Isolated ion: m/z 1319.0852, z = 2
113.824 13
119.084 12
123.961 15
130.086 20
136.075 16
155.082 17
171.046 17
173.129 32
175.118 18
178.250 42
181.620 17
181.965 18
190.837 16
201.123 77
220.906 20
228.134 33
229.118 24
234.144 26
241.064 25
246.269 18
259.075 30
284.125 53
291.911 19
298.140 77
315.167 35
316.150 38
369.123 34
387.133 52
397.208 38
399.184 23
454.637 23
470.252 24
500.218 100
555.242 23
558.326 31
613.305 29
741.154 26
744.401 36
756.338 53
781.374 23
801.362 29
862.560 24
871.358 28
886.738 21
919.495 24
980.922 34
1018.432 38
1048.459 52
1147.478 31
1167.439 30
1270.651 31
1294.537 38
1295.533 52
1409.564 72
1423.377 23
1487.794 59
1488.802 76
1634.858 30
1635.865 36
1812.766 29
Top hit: EVSLNPGESTTIDFEFDNC[Propionamide]AYSK (tentative)
Fragment matches: 130.086 y(1)-NH3; 136.075 Imm-Y; 201.123 a(2); 229.118 b(2); 234.144 y(2); 284.125 int(PGE); 298.140 b(3)-H2O; 315.167 int(SLN); 316.150 b(3); 397.208 y(3); 756.338 y(6); 871.358 y(7); 1018.432 y(8); 1147.478 y(9); 1294.537 y(10); 1295.533 y(10) M+1; 1409.564 y(11)

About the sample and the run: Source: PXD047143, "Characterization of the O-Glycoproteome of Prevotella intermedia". Taxonomy: Prevotella intermedia ATCC 25611 = DSM 20706. Sample details: strain: ATCC 25611. The enzyme used for digestion was trypsin. The measurements were made on Orbitrap Fusion Lumos.